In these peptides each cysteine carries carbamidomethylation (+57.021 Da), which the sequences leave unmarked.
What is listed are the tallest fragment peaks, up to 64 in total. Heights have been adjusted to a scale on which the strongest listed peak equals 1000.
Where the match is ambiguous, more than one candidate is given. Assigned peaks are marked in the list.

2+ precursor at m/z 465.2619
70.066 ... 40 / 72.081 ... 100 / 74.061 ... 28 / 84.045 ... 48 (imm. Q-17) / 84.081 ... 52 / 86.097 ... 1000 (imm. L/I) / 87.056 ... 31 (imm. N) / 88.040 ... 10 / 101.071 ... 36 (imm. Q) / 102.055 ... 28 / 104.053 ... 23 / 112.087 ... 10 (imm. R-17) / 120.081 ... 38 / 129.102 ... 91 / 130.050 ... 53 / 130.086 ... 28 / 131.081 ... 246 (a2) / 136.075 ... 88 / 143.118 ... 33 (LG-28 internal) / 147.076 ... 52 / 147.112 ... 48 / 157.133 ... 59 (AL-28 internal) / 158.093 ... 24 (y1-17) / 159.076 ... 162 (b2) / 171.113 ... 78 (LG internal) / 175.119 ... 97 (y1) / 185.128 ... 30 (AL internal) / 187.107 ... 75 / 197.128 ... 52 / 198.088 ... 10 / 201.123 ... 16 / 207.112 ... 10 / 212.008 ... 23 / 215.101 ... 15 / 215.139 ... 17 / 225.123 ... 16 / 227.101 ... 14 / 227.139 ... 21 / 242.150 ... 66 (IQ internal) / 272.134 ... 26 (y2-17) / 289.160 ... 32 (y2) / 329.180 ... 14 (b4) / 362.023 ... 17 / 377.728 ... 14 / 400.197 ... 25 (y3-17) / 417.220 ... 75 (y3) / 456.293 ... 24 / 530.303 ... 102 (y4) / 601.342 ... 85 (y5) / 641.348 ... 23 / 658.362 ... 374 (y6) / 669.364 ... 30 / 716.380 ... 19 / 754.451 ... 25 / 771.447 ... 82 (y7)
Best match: SALGAIQNR 0.99
Chemical formula: C38H68N14O13 | Calculated monoisotopic mass: 928.5090 Da | Mass error: +0.2 ppm | Share of listed intensity explained: 71% | Cleavages seen: 7 of 8 | Neutral mass: 928.509 Da

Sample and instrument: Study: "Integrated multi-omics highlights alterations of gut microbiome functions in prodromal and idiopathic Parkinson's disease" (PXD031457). Digestion protease: trypsin. The spectra were recorded on Q Exactive HF.